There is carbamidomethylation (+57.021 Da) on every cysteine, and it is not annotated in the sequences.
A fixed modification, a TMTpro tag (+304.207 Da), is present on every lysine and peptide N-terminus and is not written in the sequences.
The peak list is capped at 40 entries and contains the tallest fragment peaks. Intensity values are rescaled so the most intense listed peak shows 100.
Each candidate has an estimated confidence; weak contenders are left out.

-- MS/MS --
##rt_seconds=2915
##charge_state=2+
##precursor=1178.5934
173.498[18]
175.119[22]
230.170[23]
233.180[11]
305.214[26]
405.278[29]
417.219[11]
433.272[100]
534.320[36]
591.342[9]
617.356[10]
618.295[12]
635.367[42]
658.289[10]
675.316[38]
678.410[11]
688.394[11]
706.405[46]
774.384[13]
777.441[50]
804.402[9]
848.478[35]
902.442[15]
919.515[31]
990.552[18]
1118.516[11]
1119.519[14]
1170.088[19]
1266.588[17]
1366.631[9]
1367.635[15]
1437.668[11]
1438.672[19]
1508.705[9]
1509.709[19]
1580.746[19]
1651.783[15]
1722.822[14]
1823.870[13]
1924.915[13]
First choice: QTTAAAAATFSEQVGGGSGGAGR
Probability correct: 99%
Lower-ranked matches: n/a
Share of listed intensity explained: 76%
Cleavages seen: 15 of 22
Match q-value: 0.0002
Neutral mass: 2355.172 Da
Order not shown by the fragments: T9-F10, S11-E12, G16-S18, G19-G22
Fragment annotation: 175.12 -> y1 | 305.21 -> intact tag | 405.28 -> a1 | 417.22 -> y5 | 433.27 -> b1 | 534.32 -> b2 | 617.36 -> b3-H2O | 618.30 -> y8 | 635.37 -> b3 | 658.29 -> y9-NH3 | 675.32 -> y9 | 678.41 -> a4 | 688.39 -> b4-H2O | 706.41 -> b4 | 774.38 -> y10 | 777.44 -> b5 | 848.48 -> b6 | 902.44 -> y11 | 919.52 -> b7 | 990.55 -> b8 | 1118.52 -> y13 | 1119.52 -> y13+i | 1170.09 -> precursor-NH3^2 | 1366.63 -> y15 | 1367.64 -> y15+i | 1437.67 -> y16 | 1508.71 -> y17

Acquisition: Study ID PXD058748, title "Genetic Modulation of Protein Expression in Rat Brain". The sample analysed here came from Rattus norvegicus. Digest: trypsin. MS/MS on Orbitrap Fusion, fragmentation by HCD.